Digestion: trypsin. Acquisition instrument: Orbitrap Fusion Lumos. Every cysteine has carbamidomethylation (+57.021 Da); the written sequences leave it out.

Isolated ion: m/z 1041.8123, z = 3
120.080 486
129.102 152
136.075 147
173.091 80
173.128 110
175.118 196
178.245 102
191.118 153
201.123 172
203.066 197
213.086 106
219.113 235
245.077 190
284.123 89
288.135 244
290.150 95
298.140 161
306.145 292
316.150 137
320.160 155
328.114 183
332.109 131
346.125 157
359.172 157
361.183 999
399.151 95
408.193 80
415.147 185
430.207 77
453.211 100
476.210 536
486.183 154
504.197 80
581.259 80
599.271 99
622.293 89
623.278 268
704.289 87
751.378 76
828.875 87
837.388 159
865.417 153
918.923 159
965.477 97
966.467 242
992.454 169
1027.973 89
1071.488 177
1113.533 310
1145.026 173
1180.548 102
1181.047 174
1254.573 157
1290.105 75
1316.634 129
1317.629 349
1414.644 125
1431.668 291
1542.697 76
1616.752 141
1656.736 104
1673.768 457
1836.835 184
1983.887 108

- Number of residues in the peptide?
  It contains 28 residues.

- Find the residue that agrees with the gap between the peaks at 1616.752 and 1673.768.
  The observed gap, 57.016, agrees with the residue mass of glycine (G), 57.021.

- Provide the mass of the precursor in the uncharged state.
  3122.415 Da [(m/z − 1.00728) × 3].

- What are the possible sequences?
    LSDETAFAFSAFYGGQNGFFTNKFN(+0.98)GER, probability 99%

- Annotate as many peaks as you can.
  361.183 is y3, 476.210 is y4, 120.080 is immonium F, 1673.768 is y15, 1317.629 is y11, 1113.533 is y9, 306.145 is internal AFS, 1431.668 is y12, 623.278 is y5, 288.135 is internal AFS-H2O, 966.467 is y8, 219.113 is internal AF, 203.066 is internal SD, 175.118 is y1, 245.077 is internal DE, 1836.835 is y16, 328.114 is internal DET-H2O, 1071.488 is y19++, 1181.047 is y21++ isotope, 1145.026 is y20++, 201.123 is b2, 992.454 is y17++, 298.140 is b3-H2O, 918.923 is y16++, 837.388 is y15++, 346.125 is internal DET, 320.160 is internal TAF, 191.118 is internal AF-CO, 865.417 is y7, 136.075 is immonium Y, 1616.752 is y14, 316.150 is b3, 332.109 is internal SDE, 1414.644 is y12-NH3, 173.128 is a2, 1983.887 is y17, 1656.736 is y15-NH3, 1180.548 is y21++, 453.211 is internal FAFS, 599.271 is b6-H2O, 290.150 is internal AFA, 1027.973 is y18++, 622.293 is y10-NH3++, 828.875 is y15-NH3++, 173.091 is internal TA, 751.378 is y6, 1542.697 is y13-NH3

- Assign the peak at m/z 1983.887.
  m/z 1983.887 is assigned as y17, that is, the last 17 residues (FYGGQNGFFTNKFNGER), charge 1+.

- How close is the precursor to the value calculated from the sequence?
  Calculated m/z 1041.8088 implies an error of +3.3 ppm.

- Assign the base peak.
  For m/z 361.183, the assignment is y3: the last 3 residues (GER), charge 1+.

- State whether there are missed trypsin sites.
  1; cleavage was missed after K23.